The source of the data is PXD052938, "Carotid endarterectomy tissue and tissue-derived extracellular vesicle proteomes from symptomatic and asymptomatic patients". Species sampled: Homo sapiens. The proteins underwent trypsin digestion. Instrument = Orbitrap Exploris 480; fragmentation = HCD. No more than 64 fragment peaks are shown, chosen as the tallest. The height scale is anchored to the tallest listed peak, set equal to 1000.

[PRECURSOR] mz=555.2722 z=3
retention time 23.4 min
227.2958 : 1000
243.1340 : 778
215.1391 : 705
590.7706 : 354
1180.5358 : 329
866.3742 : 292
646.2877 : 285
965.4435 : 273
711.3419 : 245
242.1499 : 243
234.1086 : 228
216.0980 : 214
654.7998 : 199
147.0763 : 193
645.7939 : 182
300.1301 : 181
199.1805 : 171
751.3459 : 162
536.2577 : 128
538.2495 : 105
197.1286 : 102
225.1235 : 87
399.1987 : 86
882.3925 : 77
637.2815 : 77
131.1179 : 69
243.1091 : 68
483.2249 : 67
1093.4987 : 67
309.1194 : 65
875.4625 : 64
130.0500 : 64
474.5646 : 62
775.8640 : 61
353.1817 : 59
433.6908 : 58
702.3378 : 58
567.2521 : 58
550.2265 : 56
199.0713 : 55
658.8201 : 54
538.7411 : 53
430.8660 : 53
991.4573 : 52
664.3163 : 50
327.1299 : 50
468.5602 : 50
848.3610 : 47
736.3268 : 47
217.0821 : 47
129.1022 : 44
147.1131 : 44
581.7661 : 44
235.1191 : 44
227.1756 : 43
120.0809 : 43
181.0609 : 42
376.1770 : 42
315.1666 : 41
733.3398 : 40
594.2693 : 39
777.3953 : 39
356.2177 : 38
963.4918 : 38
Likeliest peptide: LEIQSQVDSQHVGHS
Assignment confidence: very strong, 99%
Modifications: none
Formula: C69H110N22O26
Error: -0.8 ppm
Matched intensity: 61%
Source protein: Apolipoprotein B-100 (APOB, P04114)
Species: Homo sapiens
Observed mass: 1662.795 Da
Termini: one end was not made by the enzyme
Residues whose order the peaks leave open: H14-S15
Matched peaks: y2 at 243.1091 | y3 at 300.1301 | y4 at 399.1987 | y5 at 536.2577 | y6 at 664.3163 | y7 at 751.3459 | y7(2+) at 376.1770 | y8 at 866.3742 | y8(2+) at 433.6908 | y9 at 965.4435 | y9(2+) at 483.2249 | y10 at 1093.4987 | y11 at 1180.5358 | y11(2+) at 590.7706 | y12(2+) at 654.7998 | y13(3+) at 474.5646 | y14(2+) at 775.8640 | b2 at 243.1340 | b3 at 356.2177 | y7-18 at 733.3398 | y8-18 at 848.3610 | y10-18(2+) at 538.2495 | y10-17(2+) at 538.7411 | y11-18(2+) at 581.7661 | y12-18(2+) at 645.7939 | y12-17(2+) at 646.2877 | b2-18 at 225.1235 | a2 at 215.1391 | int. QS at 216.0980 | int. IQ at 242.1499 | int. SQV at 315.1666